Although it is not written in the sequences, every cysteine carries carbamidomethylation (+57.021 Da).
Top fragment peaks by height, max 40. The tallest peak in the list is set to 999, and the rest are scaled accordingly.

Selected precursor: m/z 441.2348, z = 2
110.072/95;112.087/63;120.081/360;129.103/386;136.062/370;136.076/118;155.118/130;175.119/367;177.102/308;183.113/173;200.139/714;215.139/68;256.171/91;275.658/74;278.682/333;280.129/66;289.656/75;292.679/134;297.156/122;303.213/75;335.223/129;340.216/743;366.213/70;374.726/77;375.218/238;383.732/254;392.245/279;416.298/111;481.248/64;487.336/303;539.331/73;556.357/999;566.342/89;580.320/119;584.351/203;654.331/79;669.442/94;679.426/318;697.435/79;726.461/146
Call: NIS[+79.9663]ALKR
ID confidence: 99%
PTMs: phosphorylation on S3
Formula: C34H65N12O13P
Mass error: +2.1 ppm
Intensity explained: 43%
Backbone bonds with an ion: 5 of 6
Protein's organism: Homo sapiens
Fragment ions:
556.357  y5-H3PO4
200.139  a2
175.119  y1
278.682  y5-H3PO4++
487.336  y4
392.245  p-H3PO4++
335.223  y6-H3PO4++
297.156  b3-H3PO4
416.298  y3
669.442  y6-H3PO4
654.331  y5
303.213  y2
112.087  imm(R-NH3)

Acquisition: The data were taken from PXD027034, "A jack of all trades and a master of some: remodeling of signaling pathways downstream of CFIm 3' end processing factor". Sample origin: Homo sapiens. The instrument in this experiment was Q Exactive HF.